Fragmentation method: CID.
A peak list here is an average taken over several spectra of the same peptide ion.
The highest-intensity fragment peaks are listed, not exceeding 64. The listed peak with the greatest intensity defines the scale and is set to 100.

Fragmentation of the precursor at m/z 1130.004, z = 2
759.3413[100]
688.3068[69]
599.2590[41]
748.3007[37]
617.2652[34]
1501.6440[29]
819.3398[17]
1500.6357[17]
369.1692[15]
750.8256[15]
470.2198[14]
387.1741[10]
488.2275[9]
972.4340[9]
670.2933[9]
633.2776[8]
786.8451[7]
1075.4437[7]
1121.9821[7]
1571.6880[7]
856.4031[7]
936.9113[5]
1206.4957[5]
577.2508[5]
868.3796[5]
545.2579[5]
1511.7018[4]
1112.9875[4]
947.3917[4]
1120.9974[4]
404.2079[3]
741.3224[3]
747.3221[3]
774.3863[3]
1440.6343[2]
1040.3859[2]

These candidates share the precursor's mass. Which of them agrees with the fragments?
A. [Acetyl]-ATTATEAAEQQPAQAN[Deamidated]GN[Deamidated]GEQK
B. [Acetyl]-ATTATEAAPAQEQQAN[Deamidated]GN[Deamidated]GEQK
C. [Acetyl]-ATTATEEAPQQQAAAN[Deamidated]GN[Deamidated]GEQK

Select B ([Acetyl]-ATTATEAAPAQEQQAN[Deamidated]GN[Deamidated]GEQK). Matching the b and y ions to the spectrum gives 17 for A, 19 for B and 12 for C.

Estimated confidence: confident
Peak annotations:
  404.2079 y3
  633.2776 y6
  748.3007 y7
  819.3398 y8
  947.3917 y9
  1075.4437 y10
  1500.6357 y14
  750.8256 y14^2
  1571.6880 y15
  936.9113 y18^2
  972.4340 y19^2
  387.1741 b4
  488.2275 b5
  617.2652 b6
  688.3068 b7
  759.3413 b8
  856.4031 b9
  1440.6343 b14
  1511.7018 b15
  369.1692 b4-H2O
  470.2198 b5-H2O
  599.2590 b6-H2O
  670.2933 b7-H2O
  741.3224 b8-H2O
  1120.9974 precursor-H2O^2
  1501.6440 y14 iso1